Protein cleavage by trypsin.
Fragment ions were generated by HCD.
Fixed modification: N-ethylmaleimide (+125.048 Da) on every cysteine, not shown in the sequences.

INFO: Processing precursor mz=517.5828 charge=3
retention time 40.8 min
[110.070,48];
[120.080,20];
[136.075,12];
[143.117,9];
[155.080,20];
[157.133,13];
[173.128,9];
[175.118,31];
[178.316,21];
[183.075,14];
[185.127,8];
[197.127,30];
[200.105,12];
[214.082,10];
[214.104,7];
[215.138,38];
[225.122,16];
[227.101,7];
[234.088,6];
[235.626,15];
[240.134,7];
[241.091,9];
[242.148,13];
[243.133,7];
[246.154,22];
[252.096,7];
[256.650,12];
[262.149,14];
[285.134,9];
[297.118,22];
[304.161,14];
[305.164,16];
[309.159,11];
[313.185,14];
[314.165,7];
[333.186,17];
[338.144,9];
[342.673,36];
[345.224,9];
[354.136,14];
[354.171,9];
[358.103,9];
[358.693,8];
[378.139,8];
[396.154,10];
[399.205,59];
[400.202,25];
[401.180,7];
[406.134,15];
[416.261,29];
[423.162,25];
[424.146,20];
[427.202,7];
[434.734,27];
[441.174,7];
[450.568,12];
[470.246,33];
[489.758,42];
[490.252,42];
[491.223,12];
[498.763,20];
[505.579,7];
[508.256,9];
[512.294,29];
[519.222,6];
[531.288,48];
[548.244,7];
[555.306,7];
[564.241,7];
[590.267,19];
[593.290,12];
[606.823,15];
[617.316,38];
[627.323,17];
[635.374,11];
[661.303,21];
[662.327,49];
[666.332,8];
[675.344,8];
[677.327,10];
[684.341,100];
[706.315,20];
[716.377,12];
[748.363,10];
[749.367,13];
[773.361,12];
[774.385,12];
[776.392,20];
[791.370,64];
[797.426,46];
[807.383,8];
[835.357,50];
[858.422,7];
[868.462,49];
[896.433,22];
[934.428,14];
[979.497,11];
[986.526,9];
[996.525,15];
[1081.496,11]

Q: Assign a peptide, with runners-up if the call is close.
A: REDFTGEVFHSAR (0.99)

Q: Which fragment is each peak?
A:
110.070,imm. H
120.080,imm. F
175.118,y1
235.626,y4 2+
246.154,y2
309.159,y5 2+
333.186,y3
358.693,y6 2+
401.180,b3
470.246,y4
548.244,b4
617.316,y5
706.315,b6
716.377,y6
835.357,b7
934.428,b8
1081.496,b9

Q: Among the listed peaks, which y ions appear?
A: y1, y2, y3, y4, y5 and y6.

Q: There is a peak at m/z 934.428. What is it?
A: The peak at m/z 934.428 is the ion b8, which here means the first 8 residues (REDFTGEV), charge 1+.

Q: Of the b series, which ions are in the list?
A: b3, b4, b6, b7, b8 and b9.

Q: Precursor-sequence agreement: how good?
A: The calculated value is m/z 517.5831, and the resulting error is -0.5 ppm.